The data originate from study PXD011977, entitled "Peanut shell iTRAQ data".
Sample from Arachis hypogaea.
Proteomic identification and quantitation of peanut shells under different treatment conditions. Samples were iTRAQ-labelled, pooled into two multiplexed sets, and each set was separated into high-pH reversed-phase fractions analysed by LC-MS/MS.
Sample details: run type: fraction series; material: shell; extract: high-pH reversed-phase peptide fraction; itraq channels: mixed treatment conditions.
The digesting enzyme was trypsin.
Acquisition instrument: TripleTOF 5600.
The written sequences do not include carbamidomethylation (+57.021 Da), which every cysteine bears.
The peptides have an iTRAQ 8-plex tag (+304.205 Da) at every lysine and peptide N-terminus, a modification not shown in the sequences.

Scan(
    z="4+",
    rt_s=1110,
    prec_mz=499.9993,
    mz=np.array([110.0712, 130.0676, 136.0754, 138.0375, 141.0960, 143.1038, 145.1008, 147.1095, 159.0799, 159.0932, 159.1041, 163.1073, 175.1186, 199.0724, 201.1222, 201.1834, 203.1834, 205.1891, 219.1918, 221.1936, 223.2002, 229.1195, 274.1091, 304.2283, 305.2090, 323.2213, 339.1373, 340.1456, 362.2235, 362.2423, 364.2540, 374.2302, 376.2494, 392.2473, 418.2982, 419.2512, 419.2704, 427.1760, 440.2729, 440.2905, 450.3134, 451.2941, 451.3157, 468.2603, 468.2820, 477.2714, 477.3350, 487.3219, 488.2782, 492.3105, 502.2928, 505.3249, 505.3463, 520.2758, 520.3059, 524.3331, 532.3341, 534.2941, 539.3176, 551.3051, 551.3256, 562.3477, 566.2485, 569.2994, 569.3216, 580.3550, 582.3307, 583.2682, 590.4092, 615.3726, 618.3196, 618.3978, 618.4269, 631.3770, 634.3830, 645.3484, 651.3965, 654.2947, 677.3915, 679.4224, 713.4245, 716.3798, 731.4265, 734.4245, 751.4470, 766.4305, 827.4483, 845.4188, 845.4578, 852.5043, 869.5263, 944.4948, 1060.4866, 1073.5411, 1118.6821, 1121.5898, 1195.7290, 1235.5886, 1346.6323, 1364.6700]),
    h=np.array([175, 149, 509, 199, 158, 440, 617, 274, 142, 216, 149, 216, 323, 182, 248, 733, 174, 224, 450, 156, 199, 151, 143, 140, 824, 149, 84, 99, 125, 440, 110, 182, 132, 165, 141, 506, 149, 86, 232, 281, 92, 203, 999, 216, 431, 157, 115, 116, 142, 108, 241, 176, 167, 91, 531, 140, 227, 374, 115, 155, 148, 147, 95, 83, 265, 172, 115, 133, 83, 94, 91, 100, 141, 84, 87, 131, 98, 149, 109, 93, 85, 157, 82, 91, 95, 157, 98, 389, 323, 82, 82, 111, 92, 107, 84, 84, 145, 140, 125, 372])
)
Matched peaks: immonium Y (136.08) | cleaved tag (305.21) | a1 (440.27) | y1 (451.32) | b1 (468.28) | b2-H2O (551.31) | y2-H2O (562.35) | b2 (569.32) | y2 (580.36) | y3 (651.40) | b3 (716.38) | y4 (766.43) | b4 (845.42) | b5 (944.49) | b6 (1073.54) | b9 (1346.63)
Assignment: YTFEVESADAEK
Confidence in the match: firm
Modified residues: only the fixed ones
Formula: C75[13C]14H137N19[15N]2O30
Error: -28.5 ppm
Explained intensity: 24%
Bond coverage: 10 of 11
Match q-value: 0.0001
Observed mass: 1995.968 Da